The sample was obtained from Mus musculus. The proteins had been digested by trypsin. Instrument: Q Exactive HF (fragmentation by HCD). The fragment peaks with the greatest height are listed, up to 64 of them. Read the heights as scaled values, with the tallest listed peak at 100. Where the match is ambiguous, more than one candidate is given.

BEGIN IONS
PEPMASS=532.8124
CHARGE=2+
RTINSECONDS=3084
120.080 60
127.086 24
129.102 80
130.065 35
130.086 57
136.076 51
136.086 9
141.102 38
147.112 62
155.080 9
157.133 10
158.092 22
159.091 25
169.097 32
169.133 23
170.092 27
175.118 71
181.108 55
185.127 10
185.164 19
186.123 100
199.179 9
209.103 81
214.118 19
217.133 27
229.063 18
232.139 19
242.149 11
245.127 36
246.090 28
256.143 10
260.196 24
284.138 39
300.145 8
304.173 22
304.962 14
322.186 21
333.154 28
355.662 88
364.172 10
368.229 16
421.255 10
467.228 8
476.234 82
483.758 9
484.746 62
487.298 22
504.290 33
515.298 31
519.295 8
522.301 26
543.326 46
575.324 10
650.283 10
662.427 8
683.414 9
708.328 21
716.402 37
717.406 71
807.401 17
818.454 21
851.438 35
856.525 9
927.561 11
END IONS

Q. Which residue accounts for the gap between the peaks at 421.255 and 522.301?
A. The residue matching the gap of 101.046 is threonine (T), residue mass 101.048.

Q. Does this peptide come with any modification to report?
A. No, there is none to report.

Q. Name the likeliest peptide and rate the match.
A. HALVTPWLK
How sure: 0.99

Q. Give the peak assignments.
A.
* 129.102 = y1-H2O
* 130.086 = y1-NH3
* 147.112 = y1
* 159.091 = imm W
* 181.108 = a2
* 209.103 = b2
* 260.196 = y2
* 304.173 = b3-H2O
* 322.186 = b3
* 421.255 = b4
* 504.290 = b5-H2O
* 522.301 = b5
* 543.326 = y4
* 856.525 = y7
* 927.561 = y8

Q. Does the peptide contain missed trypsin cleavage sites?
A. Zero missed sites.